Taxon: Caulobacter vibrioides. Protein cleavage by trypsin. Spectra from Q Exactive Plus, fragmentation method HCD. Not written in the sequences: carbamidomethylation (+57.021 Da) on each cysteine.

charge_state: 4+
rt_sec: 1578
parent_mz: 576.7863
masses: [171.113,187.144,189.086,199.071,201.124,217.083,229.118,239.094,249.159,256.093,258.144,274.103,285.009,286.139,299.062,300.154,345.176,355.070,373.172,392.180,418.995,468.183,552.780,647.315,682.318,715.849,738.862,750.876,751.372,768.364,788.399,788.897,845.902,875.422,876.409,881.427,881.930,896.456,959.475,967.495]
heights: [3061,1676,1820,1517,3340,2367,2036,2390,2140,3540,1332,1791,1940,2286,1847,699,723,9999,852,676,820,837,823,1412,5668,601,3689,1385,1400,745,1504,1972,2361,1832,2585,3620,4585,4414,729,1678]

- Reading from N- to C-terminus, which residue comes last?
  Lysine, K.

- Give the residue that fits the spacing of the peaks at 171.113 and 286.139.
  It works out to 115.026, which fits aspartate (D) (residue mass 115.027).

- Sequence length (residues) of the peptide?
  It contains 22 residues.

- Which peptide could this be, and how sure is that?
  * GIDTGVADVIGSDHAPHTREEK: 99%

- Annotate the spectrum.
  b2 (171.113), int. DTG-18 (256.093), a3 (258.144), int. DTG (274.103), b3 (286.139), int. DTGV (373.172), y9^2 (552.780), y12^2 (682.318), y13^2 (738.862), y14^2 (788.399), y14^2 iso1 (788.897), y15^2 (845.902), y16^2 (881.427), y16^2 iso1 (881.930), y7 (896.456), y18^2 (959.475), y8 (967.495)

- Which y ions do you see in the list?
  y7, y8, y9, y12, y13, y14, y15, y16 and y18.